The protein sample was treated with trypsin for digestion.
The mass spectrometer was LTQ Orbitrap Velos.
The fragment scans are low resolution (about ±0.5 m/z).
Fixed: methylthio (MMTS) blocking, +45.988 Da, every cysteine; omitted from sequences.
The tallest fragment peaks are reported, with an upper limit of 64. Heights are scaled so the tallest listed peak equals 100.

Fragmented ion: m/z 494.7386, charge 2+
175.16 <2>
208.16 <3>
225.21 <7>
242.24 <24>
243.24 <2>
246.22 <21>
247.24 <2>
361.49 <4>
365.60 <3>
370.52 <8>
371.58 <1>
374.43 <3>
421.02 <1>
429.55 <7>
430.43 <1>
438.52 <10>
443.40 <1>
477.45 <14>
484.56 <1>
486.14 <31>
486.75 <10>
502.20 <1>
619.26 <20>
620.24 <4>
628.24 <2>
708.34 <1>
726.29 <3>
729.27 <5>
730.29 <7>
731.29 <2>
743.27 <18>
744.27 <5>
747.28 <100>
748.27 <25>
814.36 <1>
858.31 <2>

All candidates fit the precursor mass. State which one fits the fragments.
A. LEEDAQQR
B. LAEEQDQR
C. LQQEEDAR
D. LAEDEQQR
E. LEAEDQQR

The answer is C. Count the b and y ions that match: 6 for A, 4 for B, 12 for C, 4 for D and 5 for E.

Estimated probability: 99%
Peak annotations: 225.21 = b2-17, 242.24 = b2, 246.22 = y2, 361.49 = y3, 370.52 = b3, 371.58 = b3 iso1, 374.43 = y6^2+, 438.52 = y7^2+, 486.14 = p-18^2+, 619.26 = y5, 620.24 = y5 iso1, 726.29 = b6-17, 729.27 = y6-18, 730.29 = y6-17, 731.29 = y6-17 iso1, 743.27 = b6, 744.27 = b6 iso1, 747.28 = y6, 748.27 = y6 iso1